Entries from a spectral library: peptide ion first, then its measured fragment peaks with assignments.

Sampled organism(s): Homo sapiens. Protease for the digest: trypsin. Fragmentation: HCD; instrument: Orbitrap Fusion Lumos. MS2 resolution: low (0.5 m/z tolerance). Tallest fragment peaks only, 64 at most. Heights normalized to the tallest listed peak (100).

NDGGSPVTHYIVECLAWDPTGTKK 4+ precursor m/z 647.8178
#1 {159.08, 44} (immonium W)
#2 {183.12, 25}
#3 {184.10, 16}
#4 {185.07, 21}
#5 {187.07, 11}
#6 {199.19, 12}
#7 {202.12, 27}
#8 {211.21, 17}
#9 {213.12, 10}
#10 {227.22, 14}
#11 {229.14, 12}
#12 {230.06, 33} (b2)
#13 {235.09, 22}
#14 {258.13, 11} (y2-NH3)
#15 {285.17, 10}
#16 {316.25, 40} (y6²⁺)
#17 {433.29, 11} (y4 or b9²⁺)
#18 {434.26, 10}
#19 {458.13, 11}
#20 {467.00, 23}
#21 {485.19, 17}
#22 {502.28, 19} (y9²⁺)
#23 {503.20, 10}
#24 {508.28, 14}
#25 {516.19, 10}
#26 {517.38, 100}
#27 {521.96, 11}
#28 {534.33, 14} (y5)
#29 {554.55, 11}
#30 {559.02, 10}
#31 {571.26, 13} (b11²⁺)
#32 {613.36, 13}
#33 {614.42, 15}
#34 {620.27, 10}
#35 {622.21, 19}
#36 {630.25, 13}
#37 {631.31, 97} (y6)
#38 {632.37, 38} (y6+i)
#39 {659.31, 12}
#40 {666.90, 11}
#41 {702.32, 19}
#42 {719.97, 33} (y19³⁺)
#43 {720.72, 21}
#44 {736.25, 25}
#45 {737.32, 14}
#46 {746.29, 38} (y7)
#47 {747.23, 19} (y7+i)
#48 {749.76, 14}
#49 {781.37, 11}
#50 {787.37, 21}
#51 {823.33, 47}
#52 {824.37, 19}
#53 {845.30, 14}
#54 {867.44, 10}
#55 {932.38, 46} (y8)
#56 {933.36, 27} (y8+i)
#57 {936.36, 23}
#58 {981.57, 10} (y17²⁺)
#59 {1003.44, 32} (y9)
#60 {1004.46, 19} (y9+i)
#61 {1033.49, 29}
#62 {1034.37, 11}
#63 {1141.48, 10} (b11)
#64 {1219.51, 10} (y11)
Probability: 99%

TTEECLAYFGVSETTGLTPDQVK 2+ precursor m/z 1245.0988
#1 {185.10, 13} (b2-H2O)
#2 {314.06, 9} (b3-H2O)
#3 {341.08, 23}
#4 {356.07, 8} (y3-H2O)
#5 {357.13, 10} (y3-NH3)
#6 {360.07, 9}
#7 {361.99, 12}
#8 {374.24, 13} (y3)
#9 {399.03, 11}
#10 {417.09, 14}
#11 {440.16, 16}
#12 {461.02, 8} (b4)
#13 {489.26, 12} (y4)
#14 {546.16, 10} (b5-H2O)
#15 {547.05, 8}
#16 {564.08, 11} (b5)
#17 {569.36, 9}
#18 {570.19, 8}
#19 {586.21, 100} (y5)
#20 {587.18, 46} (y5+i)
#21 {588.20, 8}
#22 {619.12, 8}
#23 {659.24, 13} (b6-H2O)
#24 {669.27, 11} (y6-H2O)
#25 {677.22, 11} (b6)
#26 {687.25, 56} (y6)
#27 {688.25, 21} (y6+i)
#28 {712.29, 9}
#29 {730.22, 28} (b7-H2O)
#30 {731.18, 12} (b7-H2O+i)
#31 {748.35, 18} (b7)
#32 {749.25, 13}
#33 {801.51, 10}
#34 {857.36, 28} (y8)
#35 {858.35, 11} (y8+i)
#36 {875.31, 11}
#37 {893.25, 9} (b8-H2O)
#38 {894.27, 10} (b8-NH3)
#39 {911.26, 12} (b8)
#40 {958.49, 20} (y9)
#41 {959.45, 14} (y9+i)
#42 {1059.48, 30} (y10)
#43 {1060.55, 17} (y10+i)
#44 {1188.53, 18} (y11)
#45 {1189.56, 9} (y11+i)
#46 {1190.70, 9}
#47 {1275.53, 53} (y12)
#48 {1276.52, 63}
#49 {1277.51, 21}
#50 {1374.61, 17} (y13)
#51 {1375.57, 16} (y13+i)
#52 {1376.62, 10}
#53 {1414.50, 9}
#54 {1431.57, 50} (y14)
#55 {1432.64, 75}
#56 {1433.53, 32}
#57 {1578.69, 35} (y15)
#58 {1579.65, 66}
#59 {1580.67, 33}
#60 {1741.79, 20} (y16)
#61 {1742.71, 50}
#62 {1743.66, 22}
#63 {1813.69, 21}
#64 {1814.79, 9}
Probability: 99%

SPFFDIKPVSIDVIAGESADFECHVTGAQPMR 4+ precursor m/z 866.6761
#1 {157.05, 12} (a2 or y1-H2O)
#2 {185.07, 21} (b2)
#3 {244.11, 16}
#4 {327.22, 11}
#5 {332.20, 21} (b3)
#6 {403.18, 33} (y3)
#7 {404.09, 12} (y3+i)
#8 {594.18, 18} (b5)
#9 {658.94, 18}
#10 {673.94, 58} (b12²⁺ or y19³⁺)
#11 {674.92, 19}
#12 {688.43, 23} (y12²⁺)
#13 {707.29, 17} (b6)
#14 {708.24, 12}
#15 {709.52, 29}
#16 {723.55, 18} (b13²⁺)
#17 {739.37, 20}
#18 {752.63, 15}
#19 {760.29, 40} (y7)
#20 {761.26, 20} (y7+i)
#21 {762.24, 12}
#22 {781.36, 15} (y14²⁺)
#23 {795.49, 14}
#24 {808.21, 19}
#25 {824.63, 16}
#26 {825.42, 18}
#27 {849.31, 12}
#28 {858.44, 17}
#29 {859.38, 21} (y8)
#30 {860.49, 15} (y8+i)
#31 {880.43, 12} (y16-H2O²⁺)
#32 {881.38, 13}
#33 {889.37, 16} (y16²⁺)
#34 {909.37, 15}
#35 {918.06, 91} (y17²⁺)
#36 {918.75, 29}
#37 {919.42, 21}
#38 {934.35, 12}
#39 {944.63, 12}
#40 {952.30, 49} (b18²⁺)
#41 {953.58, 100} (y18²⁺)
#42 {954.51, 60}
#43 {996.44, 18} (y9)
#44 {997.41, 13} (y9+i)
#45 {1010.01, 32} (y19²⁺)
#46 {1011.00, 23}
#47 {1020.41, 11}
#48 {1031.53, 11} (b9)
#49 {1048.44, 11}
#50 {1051.27, 13}
#51 {1052.35, 14}
#52 {1099.46, 27} (y10)
#53 {1119.45, 11}
#54 {1137.45, 15}
#55 {1186.75, 12}
#56 {1217.82, 11}
#57 {1228.41, 17} (y11)
#58 {1229.43, 14} (y11+i)
#59 {1315.52, 11} (y25²⁺)
#60 {1346.62, 18} (b12)
#61 {1347.63, 15} (b12+i)
#62 {1348.70, 16}
#63 {1375.54, 11} (y12)
#64 {1445.66, 23} (b13)
Probability: 99%

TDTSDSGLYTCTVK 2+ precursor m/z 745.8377
#1 {129.09, 29} (y1-H2O)
#2 {130.16, 16}
#3 {147.10, 18} (y1)
#4 {161.02, 12}
#5 {171.03, 34}
#6 {175.07, 20}
#7 {186.09, 11}
#8 {189.08, 55} (a2)
#9 {217.07, 100} (b2)
#10 {226.08, 15}
#11 {242.05, 11}
#12 {258.11, 19}
#13 {268.11, 11}
#14 {272.01, 12}
#15 {286.09, 21}
#16 {300.00, 24} (b3-H2O)
#17 {318.02, 27} (b3)
#18 {329.16, 11} (y3-H2O)
#19 {347.13, 18} (y3)
#20 {359.13, 16}
#21 {369.14, 13}
#22 {370.11, 11}
#23 {387.16, 23} (b4-H2O)
#24 {388.15, 23}
#25 {389.18, 22}
#26 {401.12, 13}
#27 {450.20, 30} (y4)
#28 {451.13, 12} (y4+i)
#29 {484.18, 11}
#30 {488.23, 21}
#31 {489.08, 12}
#32 {551.20, 46} (y5)
#33 {571.19, 11}
#34 {632.44, 21}
#35 {633.14, 35}
#36 {633.91, 11}
#37 {662.00, 11}
#38 {686.29, 10}
#39 {706.37, 10}
#40 {714.26, 67} (y6)
#41 {715.16, 18} (y6+i)
#42 {727.40, 81}
#43 {728.32, 69}
#44 {729.27, 21}
#45 {736.63, 11} (prec-H2O²⁺)
#46 {737.36, 11}
#47 {827.32, 17} (y7)
#48 {884.31, 60} (y8)
#49 {885.39, 27} (y8+i)
#50 {953.27, 12}
#51 {971.43, 81} (y9)
#52 {972.43, 32} (y9+i)
#53 {997.54, 11}
#54 {1017.42, 13}
#55 {1068.52, 13}
#56 {1086.44, 88} (y10)
#57 {1087.48, 30} (y10+i)
#58 {1155.47, 12} (y11-H2O)
#59 {1167.59, 24}
#60 {1168.61, 20}
#61 {1173.41, 82} (y11)
#62 {1174.44, 34} (y11+i)
#63 {1274.49, 49} (y12)
#64 {1275.41, 28} (y12+i)
Probability: 99%